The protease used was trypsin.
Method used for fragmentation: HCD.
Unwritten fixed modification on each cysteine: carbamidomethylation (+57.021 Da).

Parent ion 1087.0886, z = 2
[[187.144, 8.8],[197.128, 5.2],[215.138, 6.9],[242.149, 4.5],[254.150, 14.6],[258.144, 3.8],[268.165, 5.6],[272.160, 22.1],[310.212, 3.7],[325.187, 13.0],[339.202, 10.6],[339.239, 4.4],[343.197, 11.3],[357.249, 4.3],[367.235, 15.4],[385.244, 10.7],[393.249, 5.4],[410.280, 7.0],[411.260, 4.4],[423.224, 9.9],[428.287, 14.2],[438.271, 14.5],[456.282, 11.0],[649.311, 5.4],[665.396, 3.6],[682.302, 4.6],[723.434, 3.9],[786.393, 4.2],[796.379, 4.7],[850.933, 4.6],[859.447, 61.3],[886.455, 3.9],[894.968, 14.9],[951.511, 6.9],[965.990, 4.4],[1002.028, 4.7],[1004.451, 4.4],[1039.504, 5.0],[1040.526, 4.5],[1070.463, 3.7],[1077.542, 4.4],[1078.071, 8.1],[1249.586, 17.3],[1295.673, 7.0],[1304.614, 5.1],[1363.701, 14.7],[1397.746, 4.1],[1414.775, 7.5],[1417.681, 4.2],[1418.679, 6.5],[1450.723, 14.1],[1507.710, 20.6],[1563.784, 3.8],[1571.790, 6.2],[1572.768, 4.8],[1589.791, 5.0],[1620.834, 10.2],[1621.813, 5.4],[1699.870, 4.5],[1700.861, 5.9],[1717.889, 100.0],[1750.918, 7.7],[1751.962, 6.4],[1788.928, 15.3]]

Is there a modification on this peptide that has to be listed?
No reportable modification.

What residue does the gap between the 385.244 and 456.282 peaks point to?
The match is alanine (A): gap 71.038, residue mass 71.037.

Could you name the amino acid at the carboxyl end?
K = lysine.

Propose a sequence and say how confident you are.
GLTLAPGLSPARPLFGSDFEK (99%)

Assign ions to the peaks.
1717.889: y(16) | 859.447: y(16)(2+) | 272.160: b(3) | 367.235: b(4)-18 | 1788.928: y(17) | 894.968: y(17)(2+) | 1363.701: y(12) | 254.150: b(3)-18 | 438.271: b(5)-18 | 428.287: a(5) | 1450.723: y(13) | 456.282: b(5) | 385.244: b(4) | 339.202: int(LAPG) | 1620.834: y(15) | 423.224: y(3) | 187.144: int(LT-28) | 1078.071: p-18(2+) | 951.511: y(18)(2+) | 215.138: int(LT) | 1700.861: y(16)-17 | 268.165: int(PGL) | 197.128: int(LT-18) | 1039.504: y(9) | 1002.028: y(19)(2+) | 682.302: y(6) | 850.933: y(16)-17(2+) | 1699.870: y(16)-18 | 357.249: a(4) | 886.455: y(17)-17(2+) | 723.434: b(8) | 258.144: y(2)-18

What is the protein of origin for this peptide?
Interferon regulatory factor 2-binding protein 1 (IRF2BP1, Q8IU81), residues 178 to 198.

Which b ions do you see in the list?
b3, b4, b5 and b8.

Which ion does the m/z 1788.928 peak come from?
mz=1788.928; ion=y(17); description=the last 17 residues (APGLSPARPLFGSDFEK), charge 1+

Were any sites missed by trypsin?
No, none.